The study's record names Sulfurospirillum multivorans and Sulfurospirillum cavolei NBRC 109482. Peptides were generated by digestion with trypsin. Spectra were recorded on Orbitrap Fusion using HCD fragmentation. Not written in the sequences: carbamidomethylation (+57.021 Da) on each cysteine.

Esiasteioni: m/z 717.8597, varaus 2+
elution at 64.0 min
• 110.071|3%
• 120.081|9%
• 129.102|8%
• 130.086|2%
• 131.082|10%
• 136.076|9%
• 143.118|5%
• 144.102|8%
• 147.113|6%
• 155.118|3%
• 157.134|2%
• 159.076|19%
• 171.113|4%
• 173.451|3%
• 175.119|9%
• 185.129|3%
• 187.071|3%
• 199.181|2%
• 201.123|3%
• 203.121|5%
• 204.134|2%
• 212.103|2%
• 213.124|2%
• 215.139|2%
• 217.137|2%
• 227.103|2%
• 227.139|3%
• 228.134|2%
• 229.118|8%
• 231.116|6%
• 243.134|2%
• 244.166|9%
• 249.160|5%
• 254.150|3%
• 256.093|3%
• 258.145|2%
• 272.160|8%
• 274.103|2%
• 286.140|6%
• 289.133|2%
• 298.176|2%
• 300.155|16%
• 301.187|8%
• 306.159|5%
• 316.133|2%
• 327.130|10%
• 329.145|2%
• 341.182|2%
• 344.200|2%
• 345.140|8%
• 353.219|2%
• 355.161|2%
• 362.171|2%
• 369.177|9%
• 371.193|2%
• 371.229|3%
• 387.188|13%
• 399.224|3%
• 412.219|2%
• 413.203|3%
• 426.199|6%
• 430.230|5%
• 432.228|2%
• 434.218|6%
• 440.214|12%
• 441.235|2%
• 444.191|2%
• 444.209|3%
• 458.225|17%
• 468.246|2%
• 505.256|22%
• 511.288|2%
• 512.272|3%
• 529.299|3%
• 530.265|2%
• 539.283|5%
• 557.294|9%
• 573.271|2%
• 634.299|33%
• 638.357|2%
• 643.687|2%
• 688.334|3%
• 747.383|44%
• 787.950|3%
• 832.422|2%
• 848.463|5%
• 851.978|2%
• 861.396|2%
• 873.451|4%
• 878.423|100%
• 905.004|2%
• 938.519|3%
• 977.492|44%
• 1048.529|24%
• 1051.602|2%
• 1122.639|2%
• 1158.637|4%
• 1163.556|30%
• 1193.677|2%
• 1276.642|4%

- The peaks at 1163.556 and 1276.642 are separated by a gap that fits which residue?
  For a gap of 113.086, the match is leucine or isoleucine (L/I), with residue mass 113.084.

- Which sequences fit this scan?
  1. SALDAVMIEAQMR - 0.99

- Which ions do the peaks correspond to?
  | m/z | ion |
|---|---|
| 175.119 | y1 |
| 306.159 | y2 |
| 434.218 | y3 |
| 505.256 | y4 |
| 634.299 | y5 |
| 747.383 | y6 |
| 878.423 | y7 |
| 977.492 | y8 |
| 1048.529 | y9 |
| 1163.556 | y10 |
| 1276.642 | y11 |
| 159.076 | b2 |
| 272.160 | b3 |
| 387.188 | b4 |
| 458.225 | b5 |
| 557.294 | b6 |
| 688.334 | b7 |
| 289.133 | y2-NH3 |
| 861.396 | y7-NH3 |
| 573.271 | y10-H2O++ |
| 254.150 | b3-H2O |
| 369.177 | b4-H2O |
| 440.214 | b5-H2O |
| 539.283 | b6-H2O |
| 131.082 | a2 |
| 244.166 | a3 |
| 430.230 | a5 |
| 529.299 | a6 |
| 143.118 | int(AV-CO) |
| 157.134 | int(AL-CO) |
| 171.113 | int(AV) |
| 185.129 | int(AL) |
| 187.071 | int(DA) |
| 201.123 | int(LD-CO) |
| 203.121 | int(VM-CO) |
| 215.139 | int(IE-CO) |
| 229.118 | int(LD) |
| 231.116 | int(VM) |
| 243.134 | int(IE) |
| 286.140 | int(DAV) |
| 300.155 | int(ALD) |
| 329.145 | int(EAQ) |
| 344.200 | int(VMI) |
| 371.193 | int(ALDA) |
| 399.224 | int(LDAV) |
Probable co-eluting peptide: TGFGEINLPAM[+15.9949]QPGSSIMPGK [z=3] - y1 147.113, y2 204.134, y3 301.187, y4 432.228, b8 832.422, y9 873.451